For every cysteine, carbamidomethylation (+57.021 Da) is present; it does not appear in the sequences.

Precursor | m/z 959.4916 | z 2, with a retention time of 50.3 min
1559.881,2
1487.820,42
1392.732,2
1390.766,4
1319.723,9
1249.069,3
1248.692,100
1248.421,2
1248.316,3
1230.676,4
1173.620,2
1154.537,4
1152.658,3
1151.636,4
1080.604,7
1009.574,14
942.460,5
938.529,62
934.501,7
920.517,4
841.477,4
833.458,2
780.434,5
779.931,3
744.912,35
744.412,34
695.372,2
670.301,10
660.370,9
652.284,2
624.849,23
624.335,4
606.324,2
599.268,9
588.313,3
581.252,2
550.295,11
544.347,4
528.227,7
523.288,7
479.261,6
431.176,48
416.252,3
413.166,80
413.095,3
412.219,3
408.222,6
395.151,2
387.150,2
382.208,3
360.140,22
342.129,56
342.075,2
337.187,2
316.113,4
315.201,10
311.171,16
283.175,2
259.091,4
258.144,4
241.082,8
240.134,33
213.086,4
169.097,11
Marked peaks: 1248.692 y13 | 413.166 b4-H2O | 938.529 y9 | 342.129 b3-H2O | 431.176 b4 | 1487.820 y16 | 744.412 y7 | 240.134 int(APA) | 624.849 y13^2 | 360.140 b3 | 311.171 int(APAA) | 1009.574 y10 | 169.097 int(AP) | 670.301 b7 | 315.201 y3 | 1319.723 y14 | 660.370 y14^2 | 599.268 b6 | 241.082 b2-H2O | 523.288 int(PPAEK) | 1080.604 y11 | 528.227 b5 | 479.261 int(PAAPAA) | 408.222 int(PAAPA) | 780.434 y17^2 M+1 | 841.477 y8 | 258.144 int(EK) | 1151.636 y12 | 544.347 y5 | 1390.766 y15 | 259.091 b2 | 920.517 y9-H2O | 624.335 int(PPAEKT) | 1230.676 y13-H2O | 779.931 y17^2 | 416.252 y4 | 337.187 int(PAAP) | 652.284 b7-H2O | 581.252 b6-H2O
First choice: [Acetyl]-SETAPAAPAAAPPAEKTPAK, probability 99%
Mods: acetylation on the N-terminus
Molecular formula: C84H136N22O29
Theoretical neutral mass: 1916.9844 Da
Error: -8.2 ppm
Share of listed intensity explained: 86%
Cleavages seen: 15 of 19
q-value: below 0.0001
Organism: Cricetulus griseus
Precursor neutral mass: 1916.969 Da

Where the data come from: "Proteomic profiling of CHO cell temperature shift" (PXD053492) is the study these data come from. Organism: Cricetulus griseus. Sample details: strain: CHO-K1 (monoclonal antibody producing); material: cells; medium: SFM-II; treatment: 37 °C (no shift). Digestion protease: trypsin. Acquisition: HCD on Orbitrap Eclipse.